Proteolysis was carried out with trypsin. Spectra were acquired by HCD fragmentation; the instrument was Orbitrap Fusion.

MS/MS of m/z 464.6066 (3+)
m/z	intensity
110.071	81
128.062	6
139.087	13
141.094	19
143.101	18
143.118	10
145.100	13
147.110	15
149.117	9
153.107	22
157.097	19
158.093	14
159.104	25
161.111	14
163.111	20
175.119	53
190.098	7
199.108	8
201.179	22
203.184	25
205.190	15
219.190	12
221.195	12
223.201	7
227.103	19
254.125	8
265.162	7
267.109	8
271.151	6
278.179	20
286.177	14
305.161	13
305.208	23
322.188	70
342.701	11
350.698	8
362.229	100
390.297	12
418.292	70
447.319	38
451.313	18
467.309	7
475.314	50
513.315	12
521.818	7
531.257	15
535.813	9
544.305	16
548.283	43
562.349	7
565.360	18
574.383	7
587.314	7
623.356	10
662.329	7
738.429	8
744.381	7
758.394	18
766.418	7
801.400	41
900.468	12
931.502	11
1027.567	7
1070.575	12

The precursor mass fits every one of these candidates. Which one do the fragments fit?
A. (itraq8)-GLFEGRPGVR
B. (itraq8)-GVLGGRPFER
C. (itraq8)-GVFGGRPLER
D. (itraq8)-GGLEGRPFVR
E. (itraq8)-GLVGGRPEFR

Option E, (itraq8)-GLVGGRPEFR.

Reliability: confident, 99%
Assigned peaks:
- 158.093: y1-NH3
- 175.119: y1
- 271.151: int. GGR
- 305.161: y2-NH3
- 305.208: tag ion
- 322.188: y2
- 362.229: b1
- 447.319: a2
- 475.314: b2
- 531.257: y4-NH3
- 535.813: b8^2+
- 548.283: y4
- 574.383: b3
- 744.381: y6-NH3
- 801.400: y7-NH3
- 900.468: y8-NH3